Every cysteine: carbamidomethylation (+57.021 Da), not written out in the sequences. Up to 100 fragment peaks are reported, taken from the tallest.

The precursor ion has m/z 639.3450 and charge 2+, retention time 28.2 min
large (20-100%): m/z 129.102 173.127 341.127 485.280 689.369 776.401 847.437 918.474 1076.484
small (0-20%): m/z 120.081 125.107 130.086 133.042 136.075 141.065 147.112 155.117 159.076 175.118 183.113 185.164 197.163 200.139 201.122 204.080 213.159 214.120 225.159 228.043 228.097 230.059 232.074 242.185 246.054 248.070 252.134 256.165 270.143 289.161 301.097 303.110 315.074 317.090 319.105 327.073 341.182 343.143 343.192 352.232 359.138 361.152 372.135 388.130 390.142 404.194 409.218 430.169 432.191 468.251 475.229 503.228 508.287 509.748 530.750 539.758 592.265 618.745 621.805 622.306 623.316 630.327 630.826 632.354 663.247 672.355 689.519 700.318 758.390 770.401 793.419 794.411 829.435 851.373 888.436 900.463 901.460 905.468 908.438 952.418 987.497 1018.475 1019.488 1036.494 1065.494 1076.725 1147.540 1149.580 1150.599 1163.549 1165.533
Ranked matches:
1. KLQDGLDVAYR - near certain
PTMs: none
Formula: C56H92N16O18
Precursor error: -1.6 ppm
Bond coverage: 8 of 10
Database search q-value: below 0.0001
Protein's organism: Caenorhabditis elegans
Observed mass: 1276.675 Da
Annotated peaks: 136.075 (immonium Y) | 175.118 (y1) | 225.159 (b2-NH3) | 242.185 (b2) | 352.232 (b3-H2O) | 409.218 (y3) | 468.251 (b4-NH3) | 485.280 (b4) | 508.287 (y4) | 509.748 (y9-H2O^2) | 623.316 (y5) | 630.826 (parent-NH3^2) | 770.401 (b7) | 776.401 (y7-NH3) | 793.419 (y7) | 908.438 (y8) | 1018.475 (y9-H2O) | 1019.488 (y9-NH3) | 1036.494 (y9) | 1149.580 (y10)

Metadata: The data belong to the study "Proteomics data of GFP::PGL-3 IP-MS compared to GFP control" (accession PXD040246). The origin of the sample is Caenorhabditis elegans. Sample details: material: embryos; treatment: heat stress (26 °C); extract: GFP-Trap immunoprecipitation. The protein sample was treated with trypsin for digestion. Fragmentation was carried out by HCD, with Orbitrap Exploris 480 as the instrument.